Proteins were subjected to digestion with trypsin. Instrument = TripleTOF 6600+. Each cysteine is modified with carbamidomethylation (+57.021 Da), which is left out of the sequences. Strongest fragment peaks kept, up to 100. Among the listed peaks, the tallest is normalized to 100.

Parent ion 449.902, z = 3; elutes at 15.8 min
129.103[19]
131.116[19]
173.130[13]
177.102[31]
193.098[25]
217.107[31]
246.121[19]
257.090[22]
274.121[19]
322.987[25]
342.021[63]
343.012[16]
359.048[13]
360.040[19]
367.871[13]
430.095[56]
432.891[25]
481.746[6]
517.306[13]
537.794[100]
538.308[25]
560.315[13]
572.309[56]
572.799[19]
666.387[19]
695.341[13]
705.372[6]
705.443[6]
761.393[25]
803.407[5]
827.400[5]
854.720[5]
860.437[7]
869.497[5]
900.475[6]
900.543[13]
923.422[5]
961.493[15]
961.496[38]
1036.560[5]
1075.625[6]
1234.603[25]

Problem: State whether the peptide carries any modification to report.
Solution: Negative.

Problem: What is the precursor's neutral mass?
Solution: 1346.684 Da, obtained as 3 × (m/z − 1.00728).

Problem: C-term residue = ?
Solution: Arginine (R)

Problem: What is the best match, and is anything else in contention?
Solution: LCITVDEVKDR
Conf.: 0.99

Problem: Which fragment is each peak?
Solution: 537.794 = y9++, 961.496 = y8, 761.393 = y6, 1234.603 = y10, 246.121 = a2, 274.121 = b2, 517.306 = y4, 860.437 = y7

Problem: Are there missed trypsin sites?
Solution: Yes; the enzyme missed 1, after K9.